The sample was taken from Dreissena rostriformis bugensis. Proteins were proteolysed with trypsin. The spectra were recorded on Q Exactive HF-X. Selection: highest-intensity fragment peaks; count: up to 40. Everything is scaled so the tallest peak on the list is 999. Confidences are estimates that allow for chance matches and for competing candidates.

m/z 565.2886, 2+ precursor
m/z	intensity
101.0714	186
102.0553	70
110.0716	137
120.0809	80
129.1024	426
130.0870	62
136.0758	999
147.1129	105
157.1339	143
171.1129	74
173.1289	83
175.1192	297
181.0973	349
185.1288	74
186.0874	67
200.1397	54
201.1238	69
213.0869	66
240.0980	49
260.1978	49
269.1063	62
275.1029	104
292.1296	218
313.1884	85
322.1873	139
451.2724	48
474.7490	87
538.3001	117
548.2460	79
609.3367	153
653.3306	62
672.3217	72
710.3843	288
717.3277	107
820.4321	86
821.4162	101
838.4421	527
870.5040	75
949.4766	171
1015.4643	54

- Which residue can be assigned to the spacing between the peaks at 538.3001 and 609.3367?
  The residue mass of alanine (A) is 71.0371, which matches the gap of 71.0366.

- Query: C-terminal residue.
  Residue: arginine (R).

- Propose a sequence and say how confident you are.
  YQQTASYLR 90%

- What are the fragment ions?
  y1 at 175.1192; y4 at 538.3001; y5 at 609.3367; y6 at 710.3843; y7 at 838.4421; b2 at 292.1296; y7-H2O at 820.4321; y7-NH3 at 821.4162; y8-NH3 at 949.4766; y8-H2O²⁺ at 474.7490; b2-NH3 at 275.1029; Imm-Q at 101.0714; Imm-Y at 136.0758

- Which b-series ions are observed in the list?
  b2.